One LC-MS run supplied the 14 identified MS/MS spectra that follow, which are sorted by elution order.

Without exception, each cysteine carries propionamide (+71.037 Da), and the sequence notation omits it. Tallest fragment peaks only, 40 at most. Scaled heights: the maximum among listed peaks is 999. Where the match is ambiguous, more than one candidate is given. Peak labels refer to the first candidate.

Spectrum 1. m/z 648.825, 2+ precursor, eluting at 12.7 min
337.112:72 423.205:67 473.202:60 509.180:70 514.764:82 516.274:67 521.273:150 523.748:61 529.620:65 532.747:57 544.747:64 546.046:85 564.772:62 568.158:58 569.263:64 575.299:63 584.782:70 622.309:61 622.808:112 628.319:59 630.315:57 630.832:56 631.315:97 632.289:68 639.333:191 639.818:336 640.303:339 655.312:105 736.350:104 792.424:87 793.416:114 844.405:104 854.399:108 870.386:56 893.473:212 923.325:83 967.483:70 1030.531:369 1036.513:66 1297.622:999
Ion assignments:
* 521.273 = y(4)
* 575.299 = y(10)-18^2+
* 639.818 = precursor-18^2+
* 640.303 = precursor-17^2+
* 792.424 = y(7)
* 893.473 = y(8)
* 1030.531 = y(9)
Matches:
1) EHHTTGLTWSK, probability 0.90

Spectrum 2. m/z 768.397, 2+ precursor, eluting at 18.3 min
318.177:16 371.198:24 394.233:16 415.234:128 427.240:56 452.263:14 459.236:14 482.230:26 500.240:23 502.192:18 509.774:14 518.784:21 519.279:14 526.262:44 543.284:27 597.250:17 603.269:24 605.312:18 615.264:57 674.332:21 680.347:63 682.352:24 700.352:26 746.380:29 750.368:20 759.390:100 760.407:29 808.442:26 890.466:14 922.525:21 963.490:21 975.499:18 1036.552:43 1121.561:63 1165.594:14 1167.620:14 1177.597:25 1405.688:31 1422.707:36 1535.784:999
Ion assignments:
* 371.198 = b(3)
* 452.263 = y(8)-18^2+
* 482.230 = b(4)-18
* 500.240 = b(4)
* 509.774 = y(9)-18^2+
* 518.784 = y(9)^2+
* 597.250 = b(5)-18
* 615.264 = b(5)
* 759.390 = precursor-18^2+
* 808.442 = y(7)
* 1036.552 = y(9)
* 1165.594 = y(10)
* 1535.784 = precursor
Matches:
1) EQIEDLAKYVAEK, probability 0.90

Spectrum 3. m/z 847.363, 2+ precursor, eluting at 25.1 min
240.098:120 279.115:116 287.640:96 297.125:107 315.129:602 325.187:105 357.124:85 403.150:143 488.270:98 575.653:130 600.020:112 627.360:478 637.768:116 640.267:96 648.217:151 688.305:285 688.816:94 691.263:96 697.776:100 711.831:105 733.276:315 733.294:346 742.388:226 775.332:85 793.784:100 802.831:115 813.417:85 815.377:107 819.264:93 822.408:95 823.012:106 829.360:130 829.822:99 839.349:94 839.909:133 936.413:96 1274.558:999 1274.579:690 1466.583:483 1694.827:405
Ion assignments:
* 627.360 = y(6)
* 648.217 = int(PCSCD)
* 688.305 = y(12)^2+
* 691.263 = b(6)
* 742.388 = y(7)
* 775.332 = y(13)^2+
* 1274.558 = y(11)
Matches:
1) SGCTPCSCDPQGAVR, probability 0.90

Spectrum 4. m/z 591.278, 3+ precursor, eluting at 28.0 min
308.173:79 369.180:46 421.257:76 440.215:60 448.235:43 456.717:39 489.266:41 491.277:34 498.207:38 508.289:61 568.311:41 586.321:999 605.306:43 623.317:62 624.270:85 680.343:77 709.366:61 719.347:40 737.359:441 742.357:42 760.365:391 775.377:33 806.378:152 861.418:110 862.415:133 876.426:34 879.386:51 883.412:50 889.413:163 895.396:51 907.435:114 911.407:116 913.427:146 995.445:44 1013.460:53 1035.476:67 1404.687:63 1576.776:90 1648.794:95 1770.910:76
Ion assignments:
* 308.173 = b(3)
* 369.180 = b(8)^2+
* 421.257 = b(4)
* 440.215 = int(PGDVA)
* 489.266 = y(5)
* 508.289 = b(5)
* 568.311 = y(6)-18
* 586.321 = y(6)
* 605.306 = b(6)-18
* 623.317 = b(6)
* 680.343 = b(7)
* 709.366 = a(8)
* 719.347 = b(8)-18
* 737.359 = b(8)
* 742.357 = y(7)-18
* 760.365 = y(7)
* 861.418 = y(8)
* 883.412 = a(9)
* 911.407 = b(9)
Matches:
1) GHIISDGGCTCPGDVAK, probability 0.99

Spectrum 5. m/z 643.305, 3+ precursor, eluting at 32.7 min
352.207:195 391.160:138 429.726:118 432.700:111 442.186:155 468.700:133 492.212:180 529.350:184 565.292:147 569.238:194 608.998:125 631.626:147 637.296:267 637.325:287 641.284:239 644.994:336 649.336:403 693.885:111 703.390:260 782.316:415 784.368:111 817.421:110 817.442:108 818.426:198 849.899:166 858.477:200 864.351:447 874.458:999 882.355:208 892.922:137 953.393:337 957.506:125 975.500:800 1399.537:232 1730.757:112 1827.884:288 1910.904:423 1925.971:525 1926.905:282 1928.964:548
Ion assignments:
* 352.207 = y(5)^2+
* 391.160 = b(8)^2+
* 529.350 = y(4)
* 565.292 = y(10)-18^2+
* 569.238 = b(6)
* 637.296 = precursor-18^3+
* 703.390 = y(5)
* 817.442 = y(6)
* 864.351 = b(9)-18
* 874.458 = y(7)
* 882.355 = b(9)
* 953.393 = b(10)
* 957.506 = y(8)-18
* 975.500 = y(8)
* 1399.537 = b(14)
Matches:
1) GSHTDAPDTATGNCLLQR, probability 0.90

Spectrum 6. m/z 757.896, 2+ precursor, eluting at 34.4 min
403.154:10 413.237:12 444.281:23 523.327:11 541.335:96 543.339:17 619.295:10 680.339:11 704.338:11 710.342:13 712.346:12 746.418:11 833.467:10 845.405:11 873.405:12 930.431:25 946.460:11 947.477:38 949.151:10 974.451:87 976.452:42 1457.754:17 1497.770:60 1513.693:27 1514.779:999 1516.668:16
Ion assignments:
* 444.281 = y(4)
* 523.327 = y(5)-18
* 541.335 = y(5)
* 619.295 = b(11)-18^2+
* 710.342 = b(6)
* 845.405 = a(7)
* 873.405 = b(7)
* 946.460 = a(8)
* 974.451 = b(8)
* 1514.779 = precursor
Matches:
1) RPNPCAYTPPSLK, probability 0.90

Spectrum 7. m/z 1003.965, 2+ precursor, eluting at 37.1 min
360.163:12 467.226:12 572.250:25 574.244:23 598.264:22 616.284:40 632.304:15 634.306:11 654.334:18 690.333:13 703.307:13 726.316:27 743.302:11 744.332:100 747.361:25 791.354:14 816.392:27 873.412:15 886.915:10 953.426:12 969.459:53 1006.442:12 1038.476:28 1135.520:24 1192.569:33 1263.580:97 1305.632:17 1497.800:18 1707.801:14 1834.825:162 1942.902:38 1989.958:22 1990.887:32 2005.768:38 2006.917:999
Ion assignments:
* 467.226 = b(6)-18
* 572.250 = int(PSAGMQ)
* 598.264 = b(7)-18
* 616.284 = b(7)
* 632.304 = y(11)^2+
* 726.316 = b(8)-18
* 744.332 = b(8)
* 953.426 = y(18)^2+
* 969.459 = b(10)
* 1038.476 = y(9)
* 1135.520 = b(12)-18
* 1263.580 = y(11)
* 1834.825 = y(17)
* 2006.917 = precursor
Matches:
1) TAPSAGMQPQPSLCSSAM(+15.99)R, probability 0.90

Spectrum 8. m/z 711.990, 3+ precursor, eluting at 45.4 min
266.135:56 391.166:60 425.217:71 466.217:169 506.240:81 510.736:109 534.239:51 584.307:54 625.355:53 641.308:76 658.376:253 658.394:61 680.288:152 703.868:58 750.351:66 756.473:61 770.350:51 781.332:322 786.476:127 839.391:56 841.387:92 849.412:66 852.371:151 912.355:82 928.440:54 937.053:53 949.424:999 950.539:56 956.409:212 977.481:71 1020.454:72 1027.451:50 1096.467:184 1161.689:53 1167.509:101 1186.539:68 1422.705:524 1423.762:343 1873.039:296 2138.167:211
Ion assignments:
* 391.166 = y(6)^2+
* 466.217 = y(8)-18^2+
* 506.240 = y(4)
* 510.736 = y(9)^2+
* 641.308 = b(7)
* 680.288 = y(5)
* 770.350 = b(8)
* 781.332 = y(6)
* 841.387 = b(9)
* 852.371 = y(7)
* 949.424 = y(8)
* 956.409 = b(10)
* 1020.454 = y(9)
* 1027.451 = b(11)
* 1096.467 = b(12)-18
* 1167.509 = b(13)-18
Matches:
1) ALGPAGCEADASAPATCAEMR, probability 0.99

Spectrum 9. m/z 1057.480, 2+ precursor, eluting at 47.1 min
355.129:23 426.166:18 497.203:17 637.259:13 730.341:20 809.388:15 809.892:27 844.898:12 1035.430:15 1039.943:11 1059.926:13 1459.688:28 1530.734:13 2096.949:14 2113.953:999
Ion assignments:
* 355.129 = b(4)
* 426.166 = b(5)
* 497.203 = b(6)
* 637.259 = b(8)-18
* 730.341 = y(12)^2+
* 809.388 = y(14)^2+
* 809.892 = y(14)^2+ M+1
* 844.898 = y(15)^2+
* 1459.688 = y(12)
* 1530.734 = y(13)
* 2113.953 = precursor
Matches:
1) (-17.03)-QADGAASAPTEEEEEVVKDR, probability 0.90

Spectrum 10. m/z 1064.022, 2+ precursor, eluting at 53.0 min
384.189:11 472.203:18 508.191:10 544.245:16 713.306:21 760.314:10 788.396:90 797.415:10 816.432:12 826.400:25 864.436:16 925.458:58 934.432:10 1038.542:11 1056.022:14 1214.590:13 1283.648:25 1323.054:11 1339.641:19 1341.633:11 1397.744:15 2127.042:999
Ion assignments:
* 472.203 = b(5)
* 713.306 = b(8)-18
* 788.396 = y(6)
* 826.400 = b(9)-18
* 925.458 = y(7)
* 934.432 = b(18)^2+
* 1038.542 = y(8)
* 1283.648 = y(11)
* 1339.641 = b(14)
* 2127.042 = precursor
Matches:
1) AAEEAASTLASSIHPEQCIK, probability 0.90

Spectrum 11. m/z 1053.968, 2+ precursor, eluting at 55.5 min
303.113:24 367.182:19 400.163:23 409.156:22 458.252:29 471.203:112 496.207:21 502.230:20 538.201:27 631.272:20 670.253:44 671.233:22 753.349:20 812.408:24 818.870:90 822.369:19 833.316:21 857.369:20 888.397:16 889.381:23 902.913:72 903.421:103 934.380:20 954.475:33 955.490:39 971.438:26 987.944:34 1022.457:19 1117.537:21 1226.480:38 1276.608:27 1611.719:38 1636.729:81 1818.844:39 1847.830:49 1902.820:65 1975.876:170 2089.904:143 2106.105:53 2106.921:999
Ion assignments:
* 303.113 = b(2)
* 400.163 = b(3)
* 471.203 = b(4)
* 502.230 = y(4)
* 631.272 = y(5)
* 818.870 = y(14)^2+
* 857.369 = y(7)
* 902.913 = y(16)^2+
* 903.421 = y(16)^2+ M+1
* 1022.457 = b(9)
* 1636.729 = y(14)
* 2106.921 = precursor
Matches:
1) CQPAPPIDEDLPEERPDD, probability 0.90

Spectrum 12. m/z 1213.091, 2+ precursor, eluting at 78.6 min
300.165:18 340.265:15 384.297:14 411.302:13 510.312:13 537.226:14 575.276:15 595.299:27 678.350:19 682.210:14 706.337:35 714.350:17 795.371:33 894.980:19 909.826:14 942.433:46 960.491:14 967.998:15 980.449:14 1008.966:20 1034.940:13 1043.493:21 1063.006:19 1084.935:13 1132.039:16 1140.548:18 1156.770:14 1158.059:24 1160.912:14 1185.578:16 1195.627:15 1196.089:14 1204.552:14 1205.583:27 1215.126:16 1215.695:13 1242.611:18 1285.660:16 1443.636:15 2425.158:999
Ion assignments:
* 340.265 = b(3)
* 411.302 = b(4)
* 795.371 = y(7)
* 942.433 = y(8)
* 1034.940 = y(18)-17^2+
* 1043.493 = y(18)^2+
* 1242.611 = b(11)
Matches:
1) ILIADSNNQCVQIFSNDGQFK, probability 0.90

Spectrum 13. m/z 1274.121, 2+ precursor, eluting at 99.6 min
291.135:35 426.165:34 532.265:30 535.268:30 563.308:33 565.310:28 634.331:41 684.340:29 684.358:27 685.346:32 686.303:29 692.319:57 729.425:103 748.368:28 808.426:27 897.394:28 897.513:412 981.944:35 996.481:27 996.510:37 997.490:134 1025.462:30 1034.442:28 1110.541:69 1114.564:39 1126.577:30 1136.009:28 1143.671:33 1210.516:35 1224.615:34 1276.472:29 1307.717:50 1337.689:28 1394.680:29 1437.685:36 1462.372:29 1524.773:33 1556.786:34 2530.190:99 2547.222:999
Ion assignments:
* 684.340 = y(5)
* 692.319 = b(6)
* 996.481 = y(8)
* 1025.462 = b(9)
* 1110.541 = y(9)
* 1437.685 = b(12)
* 2547.222 = precursor
Matches:
1) TQAVEYFGEWILNPTNYAFQR, probability 0.90

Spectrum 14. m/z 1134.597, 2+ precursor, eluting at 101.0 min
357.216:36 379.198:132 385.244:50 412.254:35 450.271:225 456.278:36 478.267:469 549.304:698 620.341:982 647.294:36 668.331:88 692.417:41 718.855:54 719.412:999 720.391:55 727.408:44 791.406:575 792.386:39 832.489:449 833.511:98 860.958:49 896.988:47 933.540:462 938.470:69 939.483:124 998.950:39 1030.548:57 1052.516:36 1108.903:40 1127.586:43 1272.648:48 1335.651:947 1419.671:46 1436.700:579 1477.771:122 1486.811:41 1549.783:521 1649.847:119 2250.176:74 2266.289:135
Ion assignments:
* 379.198 = b(4)
* 385.244 = int(AVIT)
* 450.271 = a(5)
* 478.267 = b(5)
* 549.304 = b(6)
* 620.341 = b(7)
* 668.331 = y(11)^2+
* 718.855 = y(12)^2+
* 719.412 = b(8)
* 727.408 = y(7)-64
* 791.406 = y(7)
* 832.489 = b(9)
* 933.540 = b(10)
* 938.470 = y(8)
* 1030.548 = y(19)^2+
* 1052.516 = y(9)
* 1335.651 = y(11)
* 1419.671 = y(12)-17
* 1436.700 = y(12)
* 1477.771 = b(14)
* 1549.783 = y(13)
Matches:
1) (-17.03)-QPIGVAAVITPWNFPSAM(+15.99)ITR, probability 0.99

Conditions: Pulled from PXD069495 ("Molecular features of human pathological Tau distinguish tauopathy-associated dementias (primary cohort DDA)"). This one is from Homo sapiens. The sample: material: cerebral cortex; clinical group: Alzheimer disease; extract: sarkosyl-insoluble fraction. Enzyme: trypsin. Spectra from timsTOF Pro.